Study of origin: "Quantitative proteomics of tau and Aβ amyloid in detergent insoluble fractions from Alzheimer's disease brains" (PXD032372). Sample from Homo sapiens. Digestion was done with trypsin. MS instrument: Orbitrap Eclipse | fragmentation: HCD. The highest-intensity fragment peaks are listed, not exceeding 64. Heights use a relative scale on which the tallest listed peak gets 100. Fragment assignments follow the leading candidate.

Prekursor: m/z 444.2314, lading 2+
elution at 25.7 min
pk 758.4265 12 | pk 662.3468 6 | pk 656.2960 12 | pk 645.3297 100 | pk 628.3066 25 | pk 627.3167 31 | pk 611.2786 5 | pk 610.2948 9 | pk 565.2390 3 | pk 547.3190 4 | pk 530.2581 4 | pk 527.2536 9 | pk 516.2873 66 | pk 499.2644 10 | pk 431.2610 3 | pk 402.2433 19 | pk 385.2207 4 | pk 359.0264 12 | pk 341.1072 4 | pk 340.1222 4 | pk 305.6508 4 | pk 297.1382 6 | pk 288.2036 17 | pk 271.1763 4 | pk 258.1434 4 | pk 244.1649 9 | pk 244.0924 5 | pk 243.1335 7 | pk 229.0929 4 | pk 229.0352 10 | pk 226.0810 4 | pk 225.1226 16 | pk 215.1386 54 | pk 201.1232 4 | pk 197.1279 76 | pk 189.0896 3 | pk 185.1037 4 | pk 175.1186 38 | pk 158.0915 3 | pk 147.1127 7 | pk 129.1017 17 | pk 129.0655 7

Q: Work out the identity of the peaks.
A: 158.0915 (y1-17); 175.1186 (y1); 215.1386 (a2); 225.1226 (b2-18); 226.0810 (EN-18 internal); 229.0929 (NN internal); 243.1335 (b2); 244.0924 (EN internal); 271.1763 (y2-17); 288.2036 (y2); 385.2207 (y3-17); 402.2433 (y3); 499.2644 (y4-17); 516.2873 (y4); 627.3167 (y5-18); 628.3066 (y5-17); 645.3297 (y5)

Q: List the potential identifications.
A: ELENNIR
Confidence: 99%

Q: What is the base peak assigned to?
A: The ion y5 gives the peak at m/z 645.3297; it corresponds to the last 5 residues (ENNIR), charge 1+.